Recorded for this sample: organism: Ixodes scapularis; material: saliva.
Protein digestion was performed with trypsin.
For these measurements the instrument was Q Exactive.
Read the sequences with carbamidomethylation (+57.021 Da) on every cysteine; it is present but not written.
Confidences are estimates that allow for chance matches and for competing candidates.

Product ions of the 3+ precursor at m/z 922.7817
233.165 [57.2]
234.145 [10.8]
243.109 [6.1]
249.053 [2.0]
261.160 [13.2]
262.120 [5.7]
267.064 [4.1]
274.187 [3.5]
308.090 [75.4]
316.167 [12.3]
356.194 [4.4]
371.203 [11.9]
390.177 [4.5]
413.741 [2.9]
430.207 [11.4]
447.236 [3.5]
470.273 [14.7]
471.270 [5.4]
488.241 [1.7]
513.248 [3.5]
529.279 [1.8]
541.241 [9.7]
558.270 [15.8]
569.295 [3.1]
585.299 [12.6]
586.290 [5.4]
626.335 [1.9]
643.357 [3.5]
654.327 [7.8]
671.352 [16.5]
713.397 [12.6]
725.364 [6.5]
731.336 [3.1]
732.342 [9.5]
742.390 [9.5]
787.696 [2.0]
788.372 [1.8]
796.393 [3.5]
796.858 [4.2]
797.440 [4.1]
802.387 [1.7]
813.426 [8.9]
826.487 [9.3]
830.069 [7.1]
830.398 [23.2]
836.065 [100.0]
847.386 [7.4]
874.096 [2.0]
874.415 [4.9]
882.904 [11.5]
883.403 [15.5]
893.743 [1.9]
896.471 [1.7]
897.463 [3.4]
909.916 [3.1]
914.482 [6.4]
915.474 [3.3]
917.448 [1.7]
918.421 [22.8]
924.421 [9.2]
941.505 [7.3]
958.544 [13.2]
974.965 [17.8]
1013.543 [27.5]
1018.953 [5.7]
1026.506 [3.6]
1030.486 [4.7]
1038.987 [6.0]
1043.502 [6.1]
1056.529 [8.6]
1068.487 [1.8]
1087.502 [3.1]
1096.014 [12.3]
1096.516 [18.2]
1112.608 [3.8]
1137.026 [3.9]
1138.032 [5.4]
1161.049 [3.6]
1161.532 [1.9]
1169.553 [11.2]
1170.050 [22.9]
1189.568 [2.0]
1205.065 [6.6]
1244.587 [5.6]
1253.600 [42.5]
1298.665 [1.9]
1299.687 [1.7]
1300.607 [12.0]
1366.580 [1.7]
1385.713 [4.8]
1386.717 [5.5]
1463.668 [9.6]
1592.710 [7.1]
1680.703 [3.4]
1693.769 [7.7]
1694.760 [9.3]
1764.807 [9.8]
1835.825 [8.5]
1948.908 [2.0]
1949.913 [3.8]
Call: FIPAFNQLAATEYEDDDIKDVHSK, secure
Calculated monoisotopic mass: 2765.3184 Da
Mass error: +1.7 ppm
Backbone bonds with an ion: 21 of 23
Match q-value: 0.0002
Protein: Hemelipoglycoprotein, putative (IscW_ISCW012424, B7QGE3)
Protein's organism: Ixodes scapularis
Observed mass: 2765.323 Da
Interpreted peaks: a2 233.165, y2 234.145, int(NQ) 243.109, b2 261.160, int(PAF) 316.167, int(NQL) 356.194, y3 371.203, int(FNQ) 390.177, y7^2 413.741, int(PAFN) 430.207, y4 470.273, int(PAFNQ) 558.270, y5 585.299, y10^2 586.290, int(PAFNQL) 671.352, y6 713.397, y12^2 732.342, y13^2 796.858, y7 826.487, y22^3 836.065, y14^2 847.386, y15^2 882.904, y15^2 M+1 883.403, y16-NH3^2 909.916, b8-NH3 914.482, y16^2 918.421, y8 941.505, y17^2 974.965, y18-NH3^2 1030.486, y18^2 1038.987, y9 1056.529, y19-NH3^2 1087.502, y19^2 1096.014, y19^2 M+1 1096.516, y20-NH3^2 1161.049, y20^2 1169.553, y20^2 M+1 1170.050, b21-H2O^2 1189.568, y21^2 1205.065, y22-H2O^2 1244.587, y22^2 1253.600, y11 1300.607, y12 1463.668, y13 1592.710, y14 1693.769, y14 M+1 1694.760, y15 1764.807, y16 1835.825, y17 1948.908, y17 M+1 1949.913
Another precursor seems to contribute: FNPVSGEVPPGYPLDVR (2+), giving b2 262.120, y2 274.187, b7 731.336, y9 1013.543, y10 1112.608, y13 1385.713